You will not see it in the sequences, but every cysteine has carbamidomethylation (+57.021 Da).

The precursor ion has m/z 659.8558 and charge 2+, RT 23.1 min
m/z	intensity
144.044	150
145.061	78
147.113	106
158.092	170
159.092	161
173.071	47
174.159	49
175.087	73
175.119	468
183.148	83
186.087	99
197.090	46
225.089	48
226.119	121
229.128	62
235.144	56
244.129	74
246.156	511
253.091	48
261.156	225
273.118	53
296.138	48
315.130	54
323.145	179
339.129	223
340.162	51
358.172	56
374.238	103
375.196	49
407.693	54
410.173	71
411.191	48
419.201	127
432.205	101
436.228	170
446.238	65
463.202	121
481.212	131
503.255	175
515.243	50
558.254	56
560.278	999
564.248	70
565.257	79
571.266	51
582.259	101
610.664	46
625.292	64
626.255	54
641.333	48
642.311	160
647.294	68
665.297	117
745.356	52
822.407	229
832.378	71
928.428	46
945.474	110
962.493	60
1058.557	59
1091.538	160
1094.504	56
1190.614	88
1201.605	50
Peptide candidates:
* KVEEMQSIINK	very strong
Modified residues: none | Molecular formula: C56H99N15O19S | Intensity explained: 16% | Bonds covered: 8 of 10 | Residues the ladder does not order: E4-Q6
Marked peaks:
  147.113 y1
  261.156 y2
  374.238 y3
  962.493 y8
  1091.538 y9
  1190.614 y10
  745.356 b6
  832.378 b7
  945.474 b8
  1058.557 b9
  244.129 y2-NH3
  407.693 b7-H2O 2+
  928.428 b8-NH3

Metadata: The sample: organism: Plasmodium falciparum. Proteins were cut into peptides with trypsin. Ion dissociation was performed by HCD.